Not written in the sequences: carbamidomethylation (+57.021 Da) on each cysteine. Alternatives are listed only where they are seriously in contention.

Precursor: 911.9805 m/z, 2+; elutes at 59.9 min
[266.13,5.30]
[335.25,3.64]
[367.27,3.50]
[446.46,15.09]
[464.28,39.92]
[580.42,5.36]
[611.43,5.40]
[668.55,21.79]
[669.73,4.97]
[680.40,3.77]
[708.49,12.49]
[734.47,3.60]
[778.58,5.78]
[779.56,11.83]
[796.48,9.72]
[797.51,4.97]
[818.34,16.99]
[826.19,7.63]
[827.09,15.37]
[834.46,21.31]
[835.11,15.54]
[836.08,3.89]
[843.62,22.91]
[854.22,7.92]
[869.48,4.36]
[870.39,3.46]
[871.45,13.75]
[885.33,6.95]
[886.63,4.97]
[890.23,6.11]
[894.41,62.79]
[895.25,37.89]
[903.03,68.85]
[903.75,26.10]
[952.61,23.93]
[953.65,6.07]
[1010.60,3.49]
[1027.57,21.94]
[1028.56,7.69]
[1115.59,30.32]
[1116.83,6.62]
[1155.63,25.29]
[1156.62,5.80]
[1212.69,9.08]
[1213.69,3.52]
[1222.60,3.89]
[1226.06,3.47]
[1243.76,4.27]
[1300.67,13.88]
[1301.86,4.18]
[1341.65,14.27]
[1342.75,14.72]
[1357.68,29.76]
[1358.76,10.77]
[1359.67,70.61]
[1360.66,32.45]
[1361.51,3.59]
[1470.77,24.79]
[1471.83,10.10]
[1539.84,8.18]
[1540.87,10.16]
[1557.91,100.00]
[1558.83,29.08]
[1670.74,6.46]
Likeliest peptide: HQSLGGQYGVQGFPTIK[+6.0201]
Conf.: 0.99
Mods: a heavy SILAC label on K17; Calculated mass: 1821.9469 Da; Precursor error: -0.3 ppm; Explained intensity: 76%; Backbone bonds with an ion: 14 of 16; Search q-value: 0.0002; Protein match: Protein disulfide-isomerase A6 (Pdia6, Q922R8); Location: 86-102; Taxon: Mus musculus
Fragment assignments:
| m/z | ion |
|---|---|
| 335.25 | b3-H2O |
| 367.27 | y3 |
| 446.46 | y4-H2O |
| 464.28 | y4 |
| 580.42 | b6 |
| 611.43 | y5 |
| 668.55 | y6 |
| 669.73 | y6 isotope |
| 680.40 | a7 |
| 708.49 | b7 |
| 778.58 | y7-H2O |
| 796.48 | y7 |
| 797.51 | y7 isotope |
| 834.46 | y16-H2O 2+ |
| 843.62 | y16 2+ |
| 854.22 | b8-NH3 |
| 871.45 | b8 |
| 903.03 | precursor-H2O 2+ |
| 952.61 | y9 |
| 953.65 | y9 isotope |
| 1010.60 | b10-NH3 |
| 1027.57 | b10 |
| 1028.56 | b10 isotope |
| 1115.59 | y10 |
| 1155.63 | b11 |
| 1156.62 | b11 isotope |
| 1212.69 | b12 |
| 1213.69 | b12 isotope |
| 1243.76 | y11 |
| 1300.67 | y12 |
| 1301.86 | y12 isotope |
| 1341.65 | b13-H2O |
| 1342.75 | b13-NH3 |
| 1357.68 | y13 |
| 1358.76 | y13 isotope |
| 1359.67 | b13 |
| 1360.66 | b13 isotope |
| 1470.77 | y14 |
| 1471.83 | y14 isotope |
| 1539.84 | b15-H2O or y15-H2O |
| 1540.87 | y15-NH3 or b15-NH3 |
| 1557.91 | y15 |
| 1558.83 | y15 isotope |
| 1670.74 | b16 |

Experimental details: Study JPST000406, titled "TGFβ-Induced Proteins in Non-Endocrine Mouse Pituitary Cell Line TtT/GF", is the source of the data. Taxonomy: Mus musculus. Conditions of this sample: strain: TtT/GF; material: cultured cells; silac mix: vehicle (light) and SB431542 TGFβ receptor I inhibitor (heavy); fraction: fraction 14. Digestion protease: trypsin. The measurements were made on LTQ Orbitrap. Fragment masses are of low resolution, good to about 0.5 m/z.